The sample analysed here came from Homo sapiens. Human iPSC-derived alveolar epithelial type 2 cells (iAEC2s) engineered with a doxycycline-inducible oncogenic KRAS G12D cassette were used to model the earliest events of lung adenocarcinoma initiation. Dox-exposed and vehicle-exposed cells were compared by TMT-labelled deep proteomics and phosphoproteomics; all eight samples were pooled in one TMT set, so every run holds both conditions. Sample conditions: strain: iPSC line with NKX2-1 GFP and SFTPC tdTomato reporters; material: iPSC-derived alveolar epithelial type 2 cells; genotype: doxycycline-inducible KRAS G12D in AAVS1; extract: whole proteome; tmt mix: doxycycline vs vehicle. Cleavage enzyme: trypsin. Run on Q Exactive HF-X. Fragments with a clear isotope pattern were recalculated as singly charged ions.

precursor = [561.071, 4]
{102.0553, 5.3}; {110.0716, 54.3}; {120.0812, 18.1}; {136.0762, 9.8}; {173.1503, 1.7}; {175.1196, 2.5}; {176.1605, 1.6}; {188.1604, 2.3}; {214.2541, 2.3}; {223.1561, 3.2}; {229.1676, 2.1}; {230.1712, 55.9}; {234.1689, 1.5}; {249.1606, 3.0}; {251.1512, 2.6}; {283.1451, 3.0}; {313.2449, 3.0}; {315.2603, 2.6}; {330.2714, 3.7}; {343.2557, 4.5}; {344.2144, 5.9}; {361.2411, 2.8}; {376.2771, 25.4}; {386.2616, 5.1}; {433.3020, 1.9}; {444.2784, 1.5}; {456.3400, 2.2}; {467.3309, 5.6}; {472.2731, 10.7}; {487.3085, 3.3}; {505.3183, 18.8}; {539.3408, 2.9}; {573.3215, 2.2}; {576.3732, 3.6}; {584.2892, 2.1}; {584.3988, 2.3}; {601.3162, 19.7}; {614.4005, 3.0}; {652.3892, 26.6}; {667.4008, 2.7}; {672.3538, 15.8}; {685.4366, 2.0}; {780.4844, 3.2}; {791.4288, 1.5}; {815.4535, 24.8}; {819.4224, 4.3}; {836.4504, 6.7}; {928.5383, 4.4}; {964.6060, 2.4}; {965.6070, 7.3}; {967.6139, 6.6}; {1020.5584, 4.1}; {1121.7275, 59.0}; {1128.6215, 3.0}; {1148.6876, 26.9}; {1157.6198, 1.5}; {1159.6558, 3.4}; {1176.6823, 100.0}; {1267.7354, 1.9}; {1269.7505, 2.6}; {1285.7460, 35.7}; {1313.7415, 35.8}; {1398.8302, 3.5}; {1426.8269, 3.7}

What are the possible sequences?
[+229.1629]-NQEAFK[+229.1629]HLYFEK[+229.1629]
Conf.: almost certain, 99%

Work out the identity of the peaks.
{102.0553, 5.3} Imm-E; {110.0716, 54.3} Imm-H; {120.0812, 18.1} Imm-F; {136.0762, 9.8} Imm-Y; {173.1503, 1.7} ?; {175.1196, 2.5} ?; {176.1605, 1.6} ?; {188.1604, 2.3} ?; {214.2541, 2.3} ?; {223.1561, 3.2} internal HL-CO; {229.1676, 2.1} ?; {230.1712, 55.9} whole tag; {234.1689, 1.5} ?; {249.1606, 3.0} ?; {251.1512, 2.6} internal HL; {283.1451, 3.0} ?; {313.2449, 3.0} ?; {315.2603, 2.6} ?; {330.2714, 3.7} ?; {343.2557, 4.5} ?; {344.2144, 5.9} b1+; {361.2411, 2.8} ?; {376.2771, 25.4} y1+; {386.2616, 5.1} ?; {433.3020, 1.9} ?; {444.2784, 1.5} a2+; {456.3400, 2.2} ?; {467.3309, 5.6} ?; {472.2731, 10.7} b2+; {487.3085, 3.3} y2-H2O+; {505.3183, 18.8} y2+; {539.3408, 2.9} ?; {573.3215, 2.2} a3+; {576.3732, 3.6} internal AFK[+229.1629]; {584.2892, 2.1} b3-NH3+; {584.3988, 2.3} ?; {601.3162, 19.7} b3+; {614.4005, 3.0} ?; {652.3892, 26.6} y3+; {667.4008, 2.7} ?; {672.3538, 15.8} b4+; {685.4366, 2.0} ?; {780.4844, 3.2} ?; {791.4288, 1.5} a5+; {815.4535, 24.8} y4+; {819.4224, 4.3} b5+; {836.4504, 6.7} ?; {928.5383, 4.4} y5+; {964.6060, 2.4} ?; {965.6070, 7.3} ?; {967.6139, 6.6} ?; {1020.5584, 4.1} ?; {1121.7275, 59.0} ?; {1128.6215, 3.0} ?; {1148.6876, 26.9} a6+; {1157.6198, 1.5} ?; {1159.6558, 3.4} b6-NH3+; {1176.6823, 100.0} b6+; {1267.7354, 1.9} ?; {1269.7505, 2.6} ?; {1285.7460, 35.7} a7+; {1313.7415, 35.8} b7+; {1398.8302, 3.5} a8+; {1426.8269, 3.7} b8+

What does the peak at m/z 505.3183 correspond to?
m/z 505.3183 corresponds to y2+, i.e. the last 2 residues (EK), charge 1+.

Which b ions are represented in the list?
b1, b2, b3, b4, b5, b6, b7 and b8.